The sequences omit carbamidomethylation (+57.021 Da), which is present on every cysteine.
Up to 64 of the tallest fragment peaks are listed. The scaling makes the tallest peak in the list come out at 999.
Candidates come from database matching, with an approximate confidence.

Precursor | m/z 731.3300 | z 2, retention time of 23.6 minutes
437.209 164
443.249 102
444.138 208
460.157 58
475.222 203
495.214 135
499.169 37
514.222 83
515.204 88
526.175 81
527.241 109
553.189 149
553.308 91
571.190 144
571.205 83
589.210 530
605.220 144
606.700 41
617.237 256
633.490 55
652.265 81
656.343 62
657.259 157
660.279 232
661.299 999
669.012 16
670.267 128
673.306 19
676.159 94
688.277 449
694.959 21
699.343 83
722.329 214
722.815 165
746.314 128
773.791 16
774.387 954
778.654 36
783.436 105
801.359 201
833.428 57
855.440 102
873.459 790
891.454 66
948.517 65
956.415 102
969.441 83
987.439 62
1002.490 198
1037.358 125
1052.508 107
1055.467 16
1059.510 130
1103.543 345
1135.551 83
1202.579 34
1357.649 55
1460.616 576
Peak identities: 475.222 y4, 661.299 y5, 774.387 y6, 873.459 y7, 1002.490 y8, 1103.543 y9, 589.210 b6, 688.277 b7, 801.359 b8, 987.439 b9, 855.440 y7-H2O, 571.205 b6-H2O, 670.267 b7-H2O, 969.441 b9-H2O, 660.279 a7, 722.329 prec-H2O 2+, 722.815 prec-NH3 2+, 443.249 internal TEVL
Proposed peptide: AGN[+0.9840]DTEVLWNDAR
Certainty: 95%
Modifications: deamidation on N3
Theoretical neutral mass: 1460.6532 Da
Intensity explained: 59%
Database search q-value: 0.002
Neutral mass: 1460.645 Da

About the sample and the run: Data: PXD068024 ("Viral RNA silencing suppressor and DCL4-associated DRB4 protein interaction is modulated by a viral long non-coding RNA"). Sample organism: Nicotiana benthamiana. Experimental condition: material: leaf; treatment: TurboID-EYFP-p14 (bait); extract: streptavidin enrichment of biotinylated proteins; dose: 200 µM biotin; time: 40 h post-infiltration plus 6 h biotin; method: timsTOF Pro 2, DDA. Proteolysis was carried out with trypsin.